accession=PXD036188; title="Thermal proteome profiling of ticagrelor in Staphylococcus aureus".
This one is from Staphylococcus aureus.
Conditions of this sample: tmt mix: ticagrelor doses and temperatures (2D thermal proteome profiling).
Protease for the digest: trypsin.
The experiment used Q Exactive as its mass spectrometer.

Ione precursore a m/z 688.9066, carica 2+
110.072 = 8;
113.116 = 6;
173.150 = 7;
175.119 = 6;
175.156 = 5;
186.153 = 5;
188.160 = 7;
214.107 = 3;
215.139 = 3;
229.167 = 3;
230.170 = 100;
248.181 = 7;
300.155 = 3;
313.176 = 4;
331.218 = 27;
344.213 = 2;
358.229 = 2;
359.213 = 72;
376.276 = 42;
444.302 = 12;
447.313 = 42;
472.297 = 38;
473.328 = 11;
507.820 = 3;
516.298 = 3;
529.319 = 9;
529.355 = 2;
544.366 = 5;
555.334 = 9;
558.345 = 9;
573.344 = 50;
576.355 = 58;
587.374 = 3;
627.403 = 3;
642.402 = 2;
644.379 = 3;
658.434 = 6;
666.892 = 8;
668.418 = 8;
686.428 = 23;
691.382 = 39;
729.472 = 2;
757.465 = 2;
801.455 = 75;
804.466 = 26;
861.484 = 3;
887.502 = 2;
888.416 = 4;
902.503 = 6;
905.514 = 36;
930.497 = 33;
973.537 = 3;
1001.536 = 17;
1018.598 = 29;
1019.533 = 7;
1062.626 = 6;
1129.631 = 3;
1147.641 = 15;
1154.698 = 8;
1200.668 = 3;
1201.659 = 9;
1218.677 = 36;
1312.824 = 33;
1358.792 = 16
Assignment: [TMT6plex]-ELTIDEAK[TMT6plex]
P(correct): 0.99
PTMs: a TMT 6/10/11-plex tag on the N-terminus and a TMT 6/10/11-plex tag on K8
Theoretical neutral mass: 1375.7964 Da
Precursor error: +1.6 ppm
Explained intensity: 74%
Cleavages seen: 7 of 7
Residues whose order the peaks leave open: none
Matched peaks: 215.139 = int LT, 230.170 = cleaved tag, 331.218 = a1, 359.213 = b1, 376.276 = y1, 444.302 = a2, 447.313 = y2, 472.297 = b2, 555.334 = b3-H2O, 558.345 = y3-H2O, 573.344 = b3, 576.355 = y3, 658.434 = a4, 668.418 = b4-H2O, 686.428 = b4, 691.382 = y4, 801.455 = b5, 804.466 = y5, 887.502 = y6-H2O, 902.503 = a6, 905.514 = y6, 930.497 = b6, 973.537 = a7, 1001.536 = b7, 1018.598 = y7